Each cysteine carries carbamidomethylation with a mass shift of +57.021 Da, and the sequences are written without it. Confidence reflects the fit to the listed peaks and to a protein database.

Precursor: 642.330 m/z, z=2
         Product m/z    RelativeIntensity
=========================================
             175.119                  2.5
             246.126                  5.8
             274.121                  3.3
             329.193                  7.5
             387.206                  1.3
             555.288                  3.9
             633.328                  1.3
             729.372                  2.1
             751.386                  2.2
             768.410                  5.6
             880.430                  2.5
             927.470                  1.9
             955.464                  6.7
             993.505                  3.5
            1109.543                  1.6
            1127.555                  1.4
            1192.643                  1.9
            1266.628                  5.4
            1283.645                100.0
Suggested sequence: CLLEGRPEPGR
ID confidence: 99%
Mods: only the fixed ones
Observed mass: 1282.645 Da
Stretches of unproven order: C1-L2, G5-R6, P7-E8, P9-G10
Peak annotations: y1 at 175.119; a2 at 246.126; b2 at 274.121; y3 at 329.193; b3 at 387.206; y5 at 555.288; precursor-H2O++ at 633.328; b6 at 729.372; y7-NH3 at 751.386; y7 at 768.410; y8-NH3 at 880.430; a8 at 927.470; b8 at 955.464; y9-NH3 at 993.505; b10 at 1109.543; precursor at 1283.645

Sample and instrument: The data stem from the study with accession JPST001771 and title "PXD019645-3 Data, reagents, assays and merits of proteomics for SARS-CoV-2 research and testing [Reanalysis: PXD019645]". Conditions of this sample: material: cells. Peptides were generated by digestion with trypsin. The instrument used was Orbitrap Fusion Lumos.